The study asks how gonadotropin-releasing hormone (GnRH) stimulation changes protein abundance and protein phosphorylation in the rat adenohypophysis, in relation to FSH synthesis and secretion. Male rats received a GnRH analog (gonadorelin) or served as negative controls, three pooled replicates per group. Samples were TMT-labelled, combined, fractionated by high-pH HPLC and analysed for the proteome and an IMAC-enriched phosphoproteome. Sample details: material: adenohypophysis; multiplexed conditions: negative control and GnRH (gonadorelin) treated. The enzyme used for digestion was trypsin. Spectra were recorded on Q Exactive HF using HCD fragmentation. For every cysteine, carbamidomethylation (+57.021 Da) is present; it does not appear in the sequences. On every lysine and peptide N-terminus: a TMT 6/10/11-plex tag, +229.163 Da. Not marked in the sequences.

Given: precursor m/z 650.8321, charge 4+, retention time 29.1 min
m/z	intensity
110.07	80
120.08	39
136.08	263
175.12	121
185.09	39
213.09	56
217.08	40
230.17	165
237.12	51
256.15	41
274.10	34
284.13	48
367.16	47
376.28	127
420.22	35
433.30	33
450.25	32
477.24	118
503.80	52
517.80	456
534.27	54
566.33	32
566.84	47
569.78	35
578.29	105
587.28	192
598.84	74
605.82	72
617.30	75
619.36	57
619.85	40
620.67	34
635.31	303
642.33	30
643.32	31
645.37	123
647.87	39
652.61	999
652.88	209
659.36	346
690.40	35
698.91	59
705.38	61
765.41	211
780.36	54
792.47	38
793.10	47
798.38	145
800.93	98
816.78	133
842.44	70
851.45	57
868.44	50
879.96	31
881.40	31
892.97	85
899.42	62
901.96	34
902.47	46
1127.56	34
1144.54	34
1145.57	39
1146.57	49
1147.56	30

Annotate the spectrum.
mz,ion
175.12,y1
420.22,y4
477.24,y5
578.29,y6
635.31,y7
798.38,y8
899.42,y9
517.80,b6^2
566.33,b7^2
659.36,b8^2
765.41,b10^2
800.93,b11^2
851.45,b12^2
617.30,y7-H2O
780.36,y8-H2O
842.44,b12-H2O^2
892.97,b13-H2O^2
185.09,PD-CO internal
213.09,PD internal
217.08,SE internal
136.08,imm. Y
230.17,cleaved tag

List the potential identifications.
GSESSKPWPDATTYGTGSASR
Probability correct: 0.99

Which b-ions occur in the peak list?
b6, b7, b8, b10, b11 and b12.

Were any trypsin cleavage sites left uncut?
None present.

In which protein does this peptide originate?
Thyroid hormone receptor-associated protein 3 (Thrap3, Q5M7V8), residues 216 to 236; number of other genes with the same peptide: 1.